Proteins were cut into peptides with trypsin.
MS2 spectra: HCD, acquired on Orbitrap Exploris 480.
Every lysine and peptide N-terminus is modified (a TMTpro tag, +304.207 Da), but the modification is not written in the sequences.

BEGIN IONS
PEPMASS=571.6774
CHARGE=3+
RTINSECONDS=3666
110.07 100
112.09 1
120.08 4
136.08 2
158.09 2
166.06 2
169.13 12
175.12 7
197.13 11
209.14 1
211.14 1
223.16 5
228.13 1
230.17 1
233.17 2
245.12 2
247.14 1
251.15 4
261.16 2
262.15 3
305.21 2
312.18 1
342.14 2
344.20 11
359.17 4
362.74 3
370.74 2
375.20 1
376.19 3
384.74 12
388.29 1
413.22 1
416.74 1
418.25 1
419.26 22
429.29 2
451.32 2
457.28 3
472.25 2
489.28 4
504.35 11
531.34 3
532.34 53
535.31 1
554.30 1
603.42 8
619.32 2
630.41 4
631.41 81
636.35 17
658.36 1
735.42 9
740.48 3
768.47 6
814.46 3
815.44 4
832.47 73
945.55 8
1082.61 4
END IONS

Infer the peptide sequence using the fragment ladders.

Charge 3+ and m/z 571.6774 put the neutral mass of the precursor at 1712.010 Da.

y ions, from the C-terminus, starting at water plus a proton (19.018):
y1 175.12: +156.10 = R
y2 262.15: +87.03 = S
y3 376.19: +114.04 = N
y4 489.28: +113.09 = L/I
y5 636.35: +147.07 = F
y6 735.42: +99.07 = V
y7 832.47: +97.05 = P
y8 945.55: +113.08 = L/I
y9 1082.61: +137.06 = H
From the last y ion up to MH+: 630.41 = an open gap

Starting from a proton (1.007), the b series reads from the N-terminus:
b1 419.26: +418.25 = N with the terminal +304.21
b2 532.34: +113.08 = L/I
b3 631.41: +99.07 = V
b4 768.47: +137.06 = H

Peptide: NIVHLPVFLNSR | calculated mass: 1712.006 Da. The mass differences alone cannot distinguish L from I.

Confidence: 99%
What each peak is:
110.07 H immonium
631.41 b3
832.47 y7
532.34 b2
419.26 b1
636.35 y5
169.13 PV-CO internal
384.74 b4^2
197.13 PV internal
344.20 PVF internal
504.35 a2
735.42 y6
945.55 y8
603.42 a3
175.12 y1
768.47 b4
223.16 HL-CO internal
815.44 y7-NH3
489.28 y4
1082.61 y9
251.15 HL internal
359.17 y3-NH3
120.08 F immonium
457.28 LPVF internal
376.19 y3
814.46 y7-H2O
740.48 a4
262.15 y2
619.32 y5-NH3
158.09 y1-NH3
305.21 intact tag
472.25 y4-NH3
233.17 FL-CO internal
245.12 y2-NH3
261.16 FL internal
112.09 R-NH3 immonium
375.20 FLN internal
416.74 y7^2
211.14 LP internal
658.36 PVFLNS internal
247.14 VF internal
228.13 LN internal